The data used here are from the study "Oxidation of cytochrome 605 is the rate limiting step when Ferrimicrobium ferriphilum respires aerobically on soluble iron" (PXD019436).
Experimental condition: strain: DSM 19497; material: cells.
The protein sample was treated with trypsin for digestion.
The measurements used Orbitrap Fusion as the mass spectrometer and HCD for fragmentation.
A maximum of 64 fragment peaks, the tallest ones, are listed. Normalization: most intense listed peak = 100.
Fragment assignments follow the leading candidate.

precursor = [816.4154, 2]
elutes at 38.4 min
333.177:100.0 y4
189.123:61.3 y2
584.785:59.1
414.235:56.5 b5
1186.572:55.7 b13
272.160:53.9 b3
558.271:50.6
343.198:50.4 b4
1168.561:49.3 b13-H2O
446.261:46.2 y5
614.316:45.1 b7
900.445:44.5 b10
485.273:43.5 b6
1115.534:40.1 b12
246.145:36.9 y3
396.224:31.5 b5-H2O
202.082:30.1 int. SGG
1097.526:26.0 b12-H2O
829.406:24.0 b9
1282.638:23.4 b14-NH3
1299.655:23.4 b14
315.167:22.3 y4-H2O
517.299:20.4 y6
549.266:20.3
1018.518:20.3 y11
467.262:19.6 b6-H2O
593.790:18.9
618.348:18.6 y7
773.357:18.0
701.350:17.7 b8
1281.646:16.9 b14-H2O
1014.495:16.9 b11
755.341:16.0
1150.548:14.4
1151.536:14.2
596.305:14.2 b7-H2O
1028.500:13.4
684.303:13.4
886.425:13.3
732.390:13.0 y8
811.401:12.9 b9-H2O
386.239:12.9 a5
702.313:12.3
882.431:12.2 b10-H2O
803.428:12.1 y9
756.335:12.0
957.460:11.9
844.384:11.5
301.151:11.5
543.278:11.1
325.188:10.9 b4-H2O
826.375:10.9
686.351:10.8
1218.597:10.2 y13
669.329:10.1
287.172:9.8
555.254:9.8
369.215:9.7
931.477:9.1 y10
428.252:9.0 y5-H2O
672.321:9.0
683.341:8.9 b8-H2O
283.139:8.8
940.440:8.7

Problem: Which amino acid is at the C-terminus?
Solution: Leucine or isoleucine (L/I).

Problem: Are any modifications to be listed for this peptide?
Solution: No, none.

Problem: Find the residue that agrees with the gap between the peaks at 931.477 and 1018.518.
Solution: For a gap of 87.041, the match is serine (S), with residue mass 87.032.

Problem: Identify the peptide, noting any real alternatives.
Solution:
1. SALAAAESQANTALSGGL (almost certain, 99%)

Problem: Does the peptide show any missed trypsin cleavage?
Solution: None.

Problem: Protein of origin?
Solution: Putative ABC transporter-binding protein (FEAC_27220, A0A0D8FQH5), residues 428 to 445.